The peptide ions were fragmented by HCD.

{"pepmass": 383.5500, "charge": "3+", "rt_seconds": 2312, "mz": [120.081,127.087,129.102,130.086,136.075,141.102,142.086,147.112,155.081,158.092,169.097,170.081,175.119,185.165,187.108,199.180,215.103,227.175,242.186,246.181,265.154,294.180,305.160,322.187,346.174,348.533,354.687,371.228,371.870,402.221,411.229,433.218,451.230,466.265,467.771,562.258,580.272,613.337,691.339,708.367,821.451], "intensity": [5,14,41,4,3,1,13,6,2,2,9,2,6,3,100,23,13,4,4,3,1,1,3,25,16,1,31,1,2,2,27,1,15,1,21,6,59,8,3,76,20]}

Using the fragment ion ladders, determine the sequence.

The precursor sits at m/z 383.5500 with charge 3+, so the neutral mass is 1147.628 Da.

In the y series, reading runs from the C-terminus and begins at water plus a proton (19.018):
y1 175.119: +156.101 = R
y2 322.187: +147.068 = F
y3 451.230: +129.043 = E
y4 580.272: +129.042 = E
y5 708.367: +128.095 = K
y6 821.451: +113.084 = L/I
Gap between the last y ion and the whole peptide (MH+): 327.18 = a gap (residues unknown)

Result: <gap 327.18>LKEEFR, incomplete where a mass is shown. Leu and Ile weigh the same, so both are written L.

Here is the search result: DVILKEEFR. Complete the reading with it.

DVI weighs 327.179, for the gap of 327.18.
Its calculated mass is 1147.624 Da, and the precursor gives 1147.628.

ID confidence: almost certain, 99%
Fragment matches: 187.108 -> a2, 708.367 -> y5, 580.272 -> y4, 354.687 -> y5^2, 411.229 -> y6^2, 322.187 -> y2, 199.180 -> IL-28 internal, 467.771 -> y7^2, 821.451 -> y6, 346.174 -> y5-17^2, 451.230 -> y3, 215.103 -> b2, 175.119 -> y1, 562.258 -> y4-18, 120.081 -> imm(F), 227.175 -> IL internal, 242.186 -> LK internal, 691.339 -> y5-17, 305.160 -> y2-17, 158.092 -> y1-17, 402.221 -> y6-18^2, 433.218 -> y3-18, 371.228 -> LKE internal